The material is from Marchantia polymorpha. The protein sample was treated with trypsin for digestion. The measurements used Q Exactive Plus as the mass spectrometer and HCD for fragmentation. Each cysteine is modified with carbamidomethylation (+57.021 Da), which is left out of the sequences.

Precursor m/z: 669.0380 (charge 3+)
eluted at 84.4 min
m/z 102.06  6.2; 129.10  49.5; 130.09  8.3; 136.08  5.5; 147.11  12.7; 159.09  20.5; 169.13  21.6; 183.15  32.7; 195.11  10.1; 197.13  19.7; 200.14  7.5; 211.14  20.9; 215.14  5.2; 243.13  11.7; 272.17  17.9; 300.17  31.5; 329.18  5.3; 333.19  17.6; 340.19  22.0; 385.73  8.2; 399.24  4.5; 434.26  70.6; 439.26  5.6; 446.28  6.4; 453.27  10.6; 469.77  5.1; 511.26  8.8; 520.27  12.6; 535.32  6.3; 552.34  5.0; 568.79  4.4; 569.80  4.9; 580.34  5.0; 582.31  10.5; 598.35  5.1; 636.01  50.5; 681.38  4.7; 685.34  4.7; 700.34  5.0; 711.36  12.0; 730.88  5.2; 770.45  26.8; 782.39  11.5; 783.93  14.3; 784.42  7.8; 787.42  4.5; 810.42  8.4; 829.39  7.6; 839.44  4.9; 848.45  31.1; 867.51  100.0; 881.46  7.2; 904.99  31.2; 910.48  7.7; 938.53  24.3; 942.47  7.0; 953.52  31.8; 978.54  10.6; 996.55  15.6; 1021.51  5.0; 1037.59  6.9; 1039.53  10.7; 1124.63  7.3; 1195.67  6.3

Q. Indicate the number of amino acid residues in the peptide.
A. The peptide has 17 residues.

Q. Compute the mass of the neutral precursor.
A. By the relation M = (m/z − 1.00728) × 3, M is 2004.092 Da.

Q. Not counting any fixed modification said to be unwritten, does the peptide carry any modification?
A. None.

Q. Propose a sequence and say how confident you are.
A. VPLELEEAKEPPLNLWK [almost certain, 99%]

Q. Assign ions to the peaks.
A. y1 at 147.11, y2 at 333.19, y3 at 446.28, y6 at 770.45, y6²⁺ at 385.73, y7 at 867.51, y7²⁺ at 434.26, y8 at 996.55, y9 at 1124.63, y10 at 1195.67, y10²⁺ at 598.35, y13²⁺ at 783.93, y14²⁺ at 848.45, y15²⁺ at 904.99, y16²⁺ at 953.52, y16³⁺ at 636.01, b2 at 197.13, b4 at 439.26, b5 at 552.34, b6 at 681.38, b7 at 810.42, b8 at 881.46, b10²⁺ at 569.80, y1-H2O at 129.10, y1-NH3 at 130.09, y8-H2O at 978.54, y14-H2O²⁺ at 839.44, a2 at 169.13, PL-CO internal at 183.15, PP internal at 195.11, AK internal at 200.14, PL internal at 211.14, LE-CO internal at 215.14, LE internal at 243.13, LW-CO internal at 272.17, LW internal at 300.17, EAK internal at 329.18, PLE internal at 340.19, PLEL internal at 453.27, PPLNL internal at 535.32, PLELE internal at 582.31, PLELEE internal at 711.36, Imm-E at 102.06, Imm-W at 159.09